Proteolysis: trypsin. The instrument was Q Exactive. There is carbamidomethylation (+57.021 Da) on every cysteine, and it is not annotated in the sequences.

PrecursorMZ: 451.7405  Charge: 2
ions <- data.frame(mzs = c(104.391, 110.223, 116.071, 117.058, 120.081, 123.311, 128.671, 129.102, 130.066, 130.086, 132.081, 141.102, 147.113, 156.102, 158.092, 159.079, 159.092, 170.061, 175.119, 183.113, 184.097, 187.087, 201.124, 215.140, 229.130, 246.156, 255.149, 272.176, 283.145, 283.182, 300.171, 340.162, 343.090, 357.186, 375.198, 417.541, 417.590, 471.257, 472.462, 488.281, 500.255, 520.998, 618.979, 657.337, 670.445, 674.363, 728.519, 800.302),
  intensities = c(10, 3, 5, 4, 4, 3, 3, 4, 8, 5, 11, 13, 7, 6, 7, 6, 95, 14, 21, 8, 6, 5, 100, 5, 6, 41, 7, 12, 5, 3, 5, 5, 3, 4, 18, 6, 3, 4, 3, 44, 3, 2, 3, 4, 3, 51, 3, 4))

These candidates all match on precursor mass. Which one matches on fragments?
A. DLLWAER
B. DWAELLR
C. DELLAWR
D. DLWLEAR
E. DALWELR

D
Matched ions (b and y): 3 for A, 1 for B, 1 for C, 5 for D and 1 for E.

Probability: 99%
Matched peaks: 158.09 y1-NH3, 159.09 Imm-W, 175.12 y1, 201.12 a2, 229.13 y2-NH3, 246.16 y2, 272.18 internal LW-CO, 300.17 internal LW, 357.19 y3-H2O, 375.20 y3, 471.26 y4-NH3, 488.28 y4, 674.36 y5